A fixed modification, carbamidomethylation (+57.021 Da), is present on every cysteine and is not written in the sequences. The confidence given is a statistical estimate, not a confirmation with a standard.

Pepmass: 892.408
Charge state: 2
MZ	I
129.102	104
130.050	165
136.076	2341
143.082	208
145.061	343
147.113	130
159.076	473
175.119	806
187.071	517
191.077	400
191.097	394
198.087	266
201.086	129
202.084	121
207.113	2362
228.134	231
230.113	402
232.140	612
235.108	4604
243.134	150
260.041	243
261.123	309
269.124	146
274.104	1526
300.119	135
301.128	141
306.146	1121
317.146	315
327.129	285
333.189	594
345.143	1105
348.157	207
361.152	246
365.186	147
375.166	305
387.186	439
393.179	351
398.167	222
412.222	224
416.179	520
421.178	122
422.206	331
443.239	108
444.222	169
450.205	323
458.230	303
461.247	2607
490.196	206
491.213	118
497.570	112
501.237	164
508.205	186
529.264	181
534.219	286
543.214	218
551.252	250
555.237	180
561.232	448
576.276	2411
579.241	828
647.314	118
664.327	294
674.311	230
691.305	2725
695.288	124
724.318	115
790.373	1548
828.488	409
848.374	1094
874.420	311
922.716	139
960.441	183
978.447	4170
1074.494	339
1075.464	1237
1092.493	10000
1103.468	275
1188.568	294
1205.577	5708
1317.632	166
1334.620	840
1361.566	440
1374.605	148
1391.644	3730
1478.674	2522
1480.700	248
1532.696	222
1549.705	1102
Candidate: YAASGEINSTVDDQTGR
Probability: 0.99
Mods: none | Elemental formula: C72H114N22O31 | Matched intensity: 84% | Bond coverage: 14 of 16 | Protein: Phosphomannomutase/phosphoglucomutase (algC, A0ABY3Z534) | Organism: Streptomyces rimosus
Annotated peaks: 175.119 (y1+); 232.140 (y2+); 333.189 (y3+); 461.247 (y4+); 576.276 (y5+); 691.305 (y6+); 790.373 (y7+); 978.447 (y9+); 1092.493 (y10+); 1205.577 (y11+); 1334.620 (y12+); 1391.644 (y13+); 1478.674 (y14+); 1549.705 (y15+); 235.108 (b2+); 306.146 (b3+); 393.179 (b4+); 579.241 (b6+); 443.239 (y4-H2O+); 444.222 (y4-NH3+); 960.441 (y9-H2O+); 1074.494 (y10-H2O+); 1075.464 (y10-NH3+); 1374.605 (y13-NH3+); 1532.696 (y15-NH3+); 375.166 (b4-H2O+); 561.232 (b6-H2O+); 674.311 (b7-H2O+); 207.113 (a2+); 143.082 (int(AA)); 145.061 (int(SG)); 159.076 (int(AS)); 187.071 (int(GE)); 202.084 (int(NS)); 228.134 (int(IN)); 230.113 (int(QT)); 243.134 (int(EI)); 274.104 (int(SGE)); 327.129 (int(DQT-H2O)); 345.143 (int(DQT)); 387.186 (int(SGEI)); 136.076 (immonium Y)

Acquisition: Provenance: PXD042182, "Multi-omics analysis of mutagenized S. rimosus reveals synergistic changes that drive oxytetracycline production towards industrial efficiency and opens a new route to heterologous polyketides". Sampled organism(s): Streptomyces rimosus subsp. rimosus. Digestion enzyme: trypsin. Mass spectrometer: Q Exactive HF. Where isotope peaks gave a fragment's charge, it was converted to its singly charged m/z.